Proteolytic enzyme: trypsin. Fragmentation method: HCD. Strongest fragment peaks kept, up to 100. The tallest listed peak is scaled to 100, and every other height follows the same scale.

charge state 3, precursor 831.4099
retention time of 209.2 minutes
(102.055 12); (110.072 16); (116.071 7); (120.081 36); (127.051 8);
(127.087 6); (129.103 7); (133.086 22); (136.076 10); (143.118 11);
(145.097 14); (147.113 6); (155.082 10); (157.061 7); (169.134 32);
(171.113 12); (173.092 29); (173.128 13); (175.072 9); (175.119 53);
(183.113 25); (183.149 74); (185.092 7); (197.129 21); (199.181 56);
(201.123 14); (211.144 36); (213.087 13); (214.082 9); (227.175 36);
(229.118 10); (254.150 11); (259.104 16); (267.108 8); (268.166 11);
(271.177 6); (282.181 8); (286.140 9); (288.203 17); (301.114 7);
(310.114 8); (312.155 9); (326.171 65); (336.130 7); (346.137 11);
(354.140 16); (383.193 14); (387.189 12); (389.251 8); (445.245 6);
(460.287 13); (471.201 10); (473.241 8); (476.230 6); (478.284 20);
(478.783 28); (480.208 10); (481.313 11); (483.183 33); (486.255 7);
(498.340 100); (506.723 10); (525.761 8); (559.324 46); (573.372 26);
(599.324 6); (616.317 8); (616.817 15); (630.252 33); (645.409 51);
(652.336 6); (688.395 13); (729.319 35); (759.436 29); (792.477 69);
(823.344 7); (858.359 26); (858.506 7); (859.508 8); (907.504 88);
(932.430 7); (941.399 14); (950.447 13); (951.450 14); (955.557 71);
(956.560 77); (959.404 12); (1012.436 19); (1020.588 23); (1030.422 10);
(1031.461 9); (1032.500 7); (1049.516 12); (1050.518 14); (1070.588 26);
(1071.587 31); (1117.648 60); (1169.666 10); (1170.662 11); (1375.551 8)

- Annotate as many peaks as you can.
  498.340,y4
907.504,y7
792.477,y6
326.171,int PLD
1117.648,y9
175.119,y1
645.409,y5
559.324,y9^2
120.081,imm F
729.319,b6
483.183,b4
630.252,b5
858.359,b7
1020.588,y8
1012.436,b9-18
288.203,y2
259.104,int SGN
110.072,imm H
354.140,b3
941.399,b8-18
959.404,b8
102.055,imm E
481.313,y4-17
346.137,int SSGN
471.201,b8-18^2
480.208,b8^2
506.723,b9-18^2
473.241,int PLDF
336.130,b3-18
445.245,y7-18^2
271.177,y2-17

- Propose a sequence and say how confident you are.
  1) N(+0.98)THEFVETASSGNPLDFFPILR - near certain, 99%

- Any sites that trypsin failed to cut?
  Missed cleavages: none.

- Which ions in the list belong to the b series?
  b3, b4, b5, b6, b7 and b8.